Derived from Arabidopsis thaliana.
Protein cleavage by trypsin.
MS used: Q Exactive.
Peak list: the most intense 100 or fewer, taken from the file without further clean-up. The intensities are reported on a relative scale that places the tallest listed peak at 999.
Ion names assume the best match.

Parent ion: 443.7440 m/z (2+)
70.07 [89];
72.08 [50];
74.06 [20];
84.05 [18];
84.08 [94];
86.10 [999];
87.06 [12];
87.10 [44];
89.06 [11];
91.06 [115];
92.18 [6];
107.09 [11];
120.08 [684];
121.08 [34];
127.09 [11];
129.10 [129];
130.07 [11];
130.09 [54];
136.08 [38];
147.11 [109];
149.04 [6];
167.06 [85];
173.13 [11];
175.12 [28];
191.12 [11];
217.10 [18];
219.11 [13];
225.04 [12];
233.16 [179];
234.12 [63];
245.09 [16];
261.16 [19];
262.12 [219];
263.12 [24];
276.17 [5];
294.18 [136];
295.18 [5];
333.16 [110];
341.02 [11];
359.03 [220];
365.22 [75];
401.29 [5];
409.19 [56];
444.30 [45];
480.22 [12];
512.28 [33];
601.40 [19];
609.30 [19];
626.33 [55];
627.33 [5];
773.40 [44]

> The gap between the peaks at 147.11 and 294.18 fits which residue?
The step is 147.07; phenylalanine (F) has residue mass 147.07 and matches it.

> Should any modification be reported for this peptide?
No, nothing to report.

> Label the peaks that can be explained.
y1 at 147.11, y2 at 294.18, y3 at 365.22, y4 at 512.28, y5 at 626.33, y6 at 773.40, b2 at 261.16, y1-H2O at 129.10, y1-NH3 at 130.09, y2-H2O at 276.17, y5-NH3 at 609.30, a2 at 233.16, int. FA-CO at 191.12, int. FA at 219.11, int. FN-CO at 234.12, int. FN at 262.12, int. NFA at 333.16, int. FNF at 409.19, int. FNFA at 480.22, K-NH3 immonium at 84.08, L/I immonium at 86.10, N immonium at 87.06, F immonium at 120.08, L/I immonium isotope at 87.10, F immonium isotope at 121.08, int. FN isotope at 263.12, y2 isotope at 295.18, y5 isotope at 627.33

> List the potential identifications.
LFNFAFK, 99%

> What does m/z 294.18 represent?
Peak at m/z 294.18, assigned y2: the last 2 residues (FK), charge 1+.

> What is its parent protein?
Long chain acyl-CoA synthetase 3 (LACS3, Q9C7W4), residues 347 to 353; number of other genes with the same peptide: 3.

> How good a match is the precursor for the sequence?
Using the theoretical m/z of 443.7447, one obtains an error of -1.6 ppm.

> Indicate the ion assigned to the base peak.
m/z 86.10 is identified as L/I immonium, representing the immonium ion of leucine or isoleucine.